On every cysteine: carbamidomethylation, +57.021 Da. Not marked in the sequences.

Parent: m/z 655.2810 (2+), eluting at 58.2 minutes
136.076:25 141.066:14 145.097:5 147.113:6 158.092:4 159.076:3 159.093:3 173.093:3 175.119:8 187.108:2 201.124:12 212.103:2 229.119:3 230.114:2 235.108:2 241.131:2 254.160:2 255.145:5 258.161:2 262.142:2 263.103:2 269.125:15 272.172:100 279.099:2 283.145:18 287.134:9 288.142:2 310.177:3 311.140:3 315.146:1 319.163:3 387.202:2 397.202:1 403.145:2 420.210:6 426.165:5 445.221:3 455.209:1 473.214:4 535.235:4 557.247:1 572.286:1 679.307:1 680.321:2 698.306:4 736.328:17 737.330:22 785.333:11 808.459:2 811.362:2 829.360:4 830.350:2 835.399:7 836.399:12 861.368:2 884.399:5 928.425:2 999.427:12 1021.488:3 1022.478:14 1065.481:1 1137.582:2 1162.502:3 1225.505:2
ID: FYDVSYDTGDK
Estimated probability: 99%
Calculated monoisotopic mass: 1308.5510 Da
Matched intensity: 25%
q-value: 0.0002
Measured neutral mass: 1308.547 Da
Stretches of unproven order: none
Fragment assignments: 147.113: y1 | 262.142: y2 | 319.163: y3 | 420.210: y4 | 535.235: y5 | 698.306: y6 | 785.333: y7 | 884.399: y8 | 999.427: y9 | 1162.502: y10 | 311.140: b2 | 426.165: b3 | 283.145: a2 | 136.076: imm. Y
Likely interfering peptide: GTQWVGYEDPR, charge 2, m/z 654.31; its peaks: 159.076: b2 | 175.119: y1 | 272.172: y2 | 287.134: b3 | 387.202: y3 | 473.214: b4 | 572.286: b5 | 679.307: y5 | 736.328: y6 | 835.399: y7

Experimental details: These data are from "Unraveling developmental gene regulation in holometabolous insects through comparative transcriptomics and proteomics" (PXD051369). Sample species: Bombyx mori. Experimental condition: material: whole animal; time: pupa, day 3 post-pupation; stage: pupa. Digestion protease: trypsin. The measurements used Orbitrap Exploris 480 as the mass spectrometer and HCD for fragmentation.